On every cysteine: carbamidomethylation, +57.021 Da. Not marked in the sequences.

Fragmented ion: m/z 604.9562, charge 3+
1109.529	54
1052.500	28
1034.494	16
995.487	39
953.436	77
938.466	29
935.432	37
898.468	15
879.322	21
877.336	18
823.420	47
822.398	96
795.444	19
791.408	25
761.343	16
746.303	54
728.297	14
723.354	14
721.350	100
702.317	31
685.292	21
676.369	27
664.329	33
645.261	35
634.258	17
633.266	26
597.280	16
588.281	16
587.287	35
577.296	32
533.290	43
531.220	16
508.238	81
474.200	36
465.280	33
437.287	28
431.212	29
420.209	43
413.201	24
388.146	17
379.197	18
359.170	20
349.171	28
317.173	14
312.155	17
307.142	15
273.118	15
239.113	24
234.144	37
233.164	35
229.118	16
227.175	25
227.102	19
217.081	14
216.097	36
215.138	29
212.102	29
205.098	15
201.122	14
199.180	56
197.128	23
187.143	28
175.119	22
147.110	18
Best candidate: ITDTIGCVMTGMIADSK 99%
PTMs: only the fixed ones
Chemical formula: C74H129N19O27S3
Theoretical neutral mass: 1811.8467 Da
Error: +0.0 ppm
Matched intensity: 37%
Bonds covered: 12 of 16
Measured neutral mass: 1811.847 Da
Ion assignments: 147.110 [y1], 187.143 [a2], 197.128 [b2-H2O], 215.138 [b2], 234.144 [y2], 312.155 [b3-H2O], 349.171 [y3], 413.201 [b4-H2O], 420.209 [y4], 431.212 [b4], 533.290 [y5], 664.329 [y6], 721.350 [y7], 761.343 [b7], 822.398 [y8], 935.432 [y9-H2O], 953.436 [y9], 1034.494 [y10-H2O], 1052.500 [y10]

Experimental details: The sample: organism: Cuerna striata; material: spermatostyles (pooled from several males); extract: SDS-PAGE gel slice, in-gel tryptic digest; fraction: gel slice 3. The proteins were cleaved with trypsin. Acquisition was done on Orbitrap Fusion Lumos.